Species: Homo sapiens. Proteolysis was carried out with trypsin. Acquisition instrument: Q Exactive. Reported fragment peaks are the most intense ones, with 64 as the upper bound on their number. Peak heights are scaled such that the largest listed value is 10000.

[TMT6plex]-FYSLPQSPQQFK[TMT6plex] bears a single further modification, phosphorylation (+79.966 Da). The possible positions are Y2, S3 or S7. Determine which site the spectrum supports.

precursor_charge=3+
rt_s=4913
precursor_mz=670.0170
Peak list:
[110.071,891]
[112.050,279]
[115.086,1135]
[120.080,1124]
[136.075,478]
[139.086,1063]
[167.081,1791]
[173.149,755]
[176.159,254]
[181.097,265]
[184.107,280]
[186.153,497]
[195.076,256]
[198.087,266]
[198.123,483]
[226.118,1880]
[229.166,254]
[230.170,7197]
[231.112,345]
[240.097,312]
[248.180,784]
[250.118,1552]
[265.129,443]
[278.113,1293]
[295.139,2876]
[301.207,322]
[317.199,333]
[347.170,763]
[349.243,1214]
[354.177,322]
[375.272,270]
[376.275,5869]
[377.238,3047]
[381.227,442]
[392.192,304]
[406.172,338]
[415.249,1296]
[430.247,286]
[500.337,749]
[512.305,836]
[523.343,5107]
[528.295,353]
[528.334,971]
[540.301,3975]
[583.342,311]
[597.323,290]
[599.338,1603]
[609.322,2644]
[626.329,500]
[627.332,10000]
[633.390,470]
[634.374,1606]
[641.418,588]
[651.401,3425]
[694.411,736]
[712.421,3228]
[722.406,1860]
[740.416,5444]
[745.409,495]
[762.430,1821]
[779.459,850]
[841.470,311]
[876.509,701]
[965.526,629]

With the modification on S7 there is a fit to b3 at 627.332, b4 at 740.416 and b6 at 965.526; with it on S3 there is not. On the basis of b2 at 540.301, b3 at 627.332 and b4 at 740.416, the site that fits is S7, not Y2. The modification sits at S7, so the peptide is [TMT6plex]-FYSLPQS[Phospho]PQQFK[TMT6plex].

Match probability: 99%
Peaks accounted for: 120.080 -> Imm-F | 136.075 -> Imm-Y | 198.123 -> int PQ-CO | 226.118 -> int PQ | 230.170 -> cleaved tag | 349.243 -> a1 | 354.177 -> int PQQ | 376.275 -> y1 | 377.238 -> b1 | 430.247 -> y5-NH3(2+) | 512.305 -> a2 | 523.343 -> y2 | 540.301 -> b2 | 599.338 -> a3 | 609.322 -> b3-H2O | 627.332 -> b3 | 633.390 -> y3-H2O | 634.374 -> y3-NH3 | 651.401 -> y3 | 712.421 -> a4 | 722.406 -> b4-H2O | 740.416 -> b4 | 762.430 -> y4-NH3 | 779.459 -> y4 | 876.509 -> y5 | 965.526 -> b6